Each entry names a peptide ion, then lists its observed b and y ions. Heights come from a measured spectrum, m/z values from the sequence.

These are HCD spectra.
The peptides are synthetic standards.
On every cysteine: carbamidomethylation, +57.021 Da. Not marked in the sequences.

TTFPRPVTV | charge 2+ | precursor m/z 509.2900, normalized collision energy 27
118.086   8 y1
203.103   27 b2
219.134   14 y2
334.708   4 y6^2+
350.171   2 b3
408.242   17 y7^2+
415.255   2 y4
450.751   2 b8^2+
571.356   4 y5
603.325   3 b5
668.409   100 y6
799.446   11 b7
815.477   66 y7
900.494   11 b8
916.525   3 y8

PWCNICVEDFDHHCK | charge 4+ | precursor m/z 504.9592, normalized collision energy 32
147.113   43 y1
284.139   36 b2
291.134   15 y4^2+
307.143   31 y2
422.182   18 y6^2+
444.170   24 b3
479.695   21 y7^2+
544.217   57 y8^2+
558.213   100 b4
581.261   24 y4
593.751   84 y9^2+
671.297   38 b5
673.766   48 y10^2+
696.288   9 y5
843.357   10 y6
958.384   19 y7
1087.426   13 y8
1186.495   4 y9

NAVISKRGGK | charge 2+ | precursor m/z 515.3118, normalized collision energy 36
147.113   9 y1
186.087   62 b2
285.156   53 b3
373.238   11 y7^2+
422.772   23 y8^2+
458.290   8 y9^2+
632.384   56 y6
745.468   100 y7
844.536   30 y8

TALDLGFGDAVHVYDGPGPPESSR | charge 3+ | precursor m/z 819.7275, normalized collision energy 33
173.092   82 b2
175.119   21 y1
286.176   19 b3
336.669   6 y6^2+
349.183   13 y3
401.203   40 b4
514.287   7 b5
575.278   18 y5
599.299   14 b12^2+
672.331   30 y6
699.326   34 y13^2+
729.353   8 y7
784.379   19 y15^2+
826.405   28 y8
870.403   22 y17^2+
883.427   100 y9
943.937   13 y18^2+
972.448   54 y19^2+
998.454   21 y10
1028.990   20 y20^2+
1086.503   30 y21^2+
1161.517   63 y11
1260.585   30 y12
1397.644   28 y13

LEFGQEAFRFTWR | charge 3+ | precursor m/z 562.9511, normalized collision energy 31
175.119   5 y1
243.134   18 b2
383.211   2 y5^2+
492.264   6 y7^2+
556.785   4 y8^2+
609.314   3 y4
620.815   5 y9^2+
649.325   28 y10^2+
722.860   100 y11^2+
787.381   29 y12^2+

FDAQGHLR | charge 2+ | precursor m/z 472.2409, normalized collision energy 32
175.119   36 y1
241.645   2 y4^2+
263.103   70 b2
288.203   18 y2
305.675   6 y5^2+
334.140   11 b3
341.193   30 y6^2+
398.707   22 y7^2+
425.262   18 y3
462.198   1 b4
482.283   100 y4
519.220   1 b5
610.342   36 y5
681.379   77 y6
796.406   52 y7

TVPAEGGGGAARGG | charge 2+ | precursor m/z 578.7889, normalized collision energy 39
133.061   1 y2
201.123   13 b2
273.143   2 y7^2+
289.162   4 y3
301.654   1 y8^2+
330.165   1 y9^2+
360.199   8 y4
394.686   1 y10^2+
430.204   1 y11^2+
431.236   5 y5
478.731   36 y12^2+
488.258   9 y6
528.265   2 y13^2+
545.279   14 y7
602.300   25 y8
659.322   100 y9
788.365   92 y10
859.402   73 y11
956.454   52 y12

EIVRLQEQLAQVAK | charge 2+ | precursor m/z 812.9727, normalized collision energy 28
147.113   51 y1
218.150   100 y2
243.134   8 b2
317.218   60 y3
445.277   31 y4
498.303   15 b4
498.777   58 b8^2+
516.314   30 y5
555.319   88 b9^2+
590.838   93 b10^2+
611.388   9 b5
629.398   9 y6
654.867   80 b11^2+
691.909   7 y12^2+
704.401   60 b12^2+
739.446   21 b6
739.920   17 b13^2+
748.451   22 y13^2+
757.457   17 y7
868.489   29 b7
886.499   8 y8
996.547   41 b8
1014.558   11 y9
1109.631   48 b9
1127.642   10 y10
1180.668   87 b10
1308.727   73 b11
1407.795   55 b12
1478.833   40 b13

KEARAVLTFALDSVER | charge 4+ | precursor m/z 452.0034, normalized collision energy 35
175.119   98 y1
304.162   35 y2
328.198   4 b6^2+
384.740   12 b7^2+
403.230   28 y3
435.264   67 b8^2+
490.262   72 y4
508.798   41 b9^2+
544.317   33 b10^2+
605.289   100 y5
655.389   8 b6
718.373   19 y6
768.473   9 b7
789.410   6 y7
869.520   12 b8
1016.589   9 b9

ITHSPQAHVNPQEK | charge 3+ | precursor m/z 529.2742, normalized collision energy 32
147.113   24 y1
215.139   29 b2
276.155   13 y2
352.198   20 b3
426.222   11 y7^2+
436.722   21 b8^2+
439.230   30 b4
501.267   57 y4
543.278   18 b10^2+
574.296   87 y10^2+
615.310   43 y5
617.812   100 y11^2+
686.342   67 y12^2+
714.378   47 y6
736.866   37 y13^2+
851.437   21 y7
922.474   16 y8
1147.585   37 y10